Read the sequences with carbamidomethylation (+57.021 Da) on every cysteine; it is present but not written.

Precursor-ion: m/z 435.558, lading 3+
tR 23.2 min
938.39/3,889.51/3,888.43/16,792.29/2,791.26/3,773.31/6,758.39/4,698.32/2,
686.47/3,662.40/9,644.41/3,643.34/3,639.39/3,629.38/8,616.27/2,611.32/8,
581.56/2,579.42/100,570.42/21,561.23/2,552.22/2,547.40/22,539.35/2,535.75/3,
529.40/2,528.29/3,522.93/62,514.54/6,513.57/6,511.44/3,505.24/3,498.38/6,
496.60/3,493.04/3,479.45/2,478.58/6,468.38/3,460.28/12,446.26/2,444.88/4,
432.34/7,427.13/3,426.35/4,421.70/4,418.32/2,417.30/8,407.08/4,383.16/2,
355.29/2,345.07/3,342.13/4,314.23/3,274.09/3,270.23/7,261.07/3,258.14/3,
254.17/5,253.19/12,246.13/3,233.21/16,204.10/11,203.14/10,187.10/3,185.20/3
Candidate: FLRPEDSTRPS [high]
Formula: C56H89N17O19
Calculated mass: 1303.6521 Da
Bond coverage: 7 of 10
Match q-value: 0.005
Protein: Phosphoribosylformylglycinamidine synthase (Pfas, Q5SUR0)
Taxon: Mus musculus
Observed mass: 1303.652 Da
Peptide ends: one end was not made by the enzyme
Residues the ladder does not order: P4-E5, T8-R9, P10-S11
Interpreted peaks: 203.14 -> y2, 233.21 -> a2, 417.30 -> b3, 418.32 -> b3 iso1, 444.88 -> y8++, 460.28 -> y4, 522.93 -> y9++, 547.40 -> y5, 570.42 -> y10-H2O++, 579.42 -> y10++, 643.34 -> b5, 662.40 -> y6, 758.39 -> b6, 888.43 -> y8, 889.51 -> y8 iso1

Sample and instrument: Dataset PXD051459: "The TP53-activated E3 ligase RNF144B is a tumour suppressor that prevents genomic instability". Sampled organism(s): Mus musculus. Experimental condition: material: oncogene-expressing (E1A, HRas G12V) mouse embryonic fibroblasts; genotype: Rnf144b knockdown (shRNA); medium: DMEM with 10% FBS. The peptides come from proteins digested with trypsin. The spectra come from Orbitrap Eclipse, and fragmentation was by HCD. MS2 resolution: low (0.5 m/z tolerance).